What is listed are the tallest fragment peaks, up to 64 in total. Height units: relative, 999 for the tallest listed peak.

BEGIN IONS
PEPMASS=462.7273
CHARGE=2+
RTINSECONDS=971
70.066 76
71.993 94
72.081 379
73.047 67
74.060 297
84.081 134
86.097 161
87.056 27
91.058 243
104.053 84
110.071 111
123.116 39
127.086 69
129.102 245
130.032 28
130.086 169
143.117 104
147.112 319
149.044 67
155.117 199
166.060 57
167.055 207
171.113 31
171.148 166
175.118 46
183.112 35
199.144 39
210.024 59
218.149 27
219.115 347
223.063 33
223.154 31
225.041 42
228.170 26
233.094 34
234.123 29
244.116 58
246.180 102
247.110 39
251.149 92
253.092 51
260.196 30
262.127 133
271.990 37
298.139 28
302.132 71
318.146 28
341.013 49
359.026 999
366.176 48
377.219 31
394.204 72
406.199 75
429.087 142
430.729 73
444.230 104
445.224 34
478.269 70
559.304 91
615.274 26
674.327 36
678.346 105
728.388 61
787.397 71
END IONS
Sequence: M[Oxidation]VAETMVK, probability 0.99
Calculated monoisotopic mass: 923.4456 Da; Bonds covered: 6 of 7; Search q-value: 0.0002
Marked peaks:
147.112  y1
246.180  y2
377.219  y3
478.269  y4
678.346  y6
247.110  b2
318.146  b3
129.102  y1-H2O
130.086  y1-NH3
228.170  y2-H2O
183.112  b2-CH4SO
615.274  b6-CH4SO
219.115  a2
430.729  prec-CH4SO^2+
302.132  internal AET
72.081  Imm-V
74.060  Imm-T
84.081  Imm-K-NH3
104.053  Imm-M

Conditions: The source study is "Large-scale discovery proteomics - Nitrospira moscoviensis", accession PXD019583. This one is from Nitrospira moscoviensis. Sample details: run type: fraction series; strain: M-1; genome: NZ_CP011801.1; material: cells; medium: NOB mineral salts medium with nitrite; setting: membrane bioreactor, steady state; extract: soluble protein fraction, high pH reversed-phase fractionated; fraction: high pH fraction 2. The digest was prepared with trypsin. Instrument used: Q Exactive.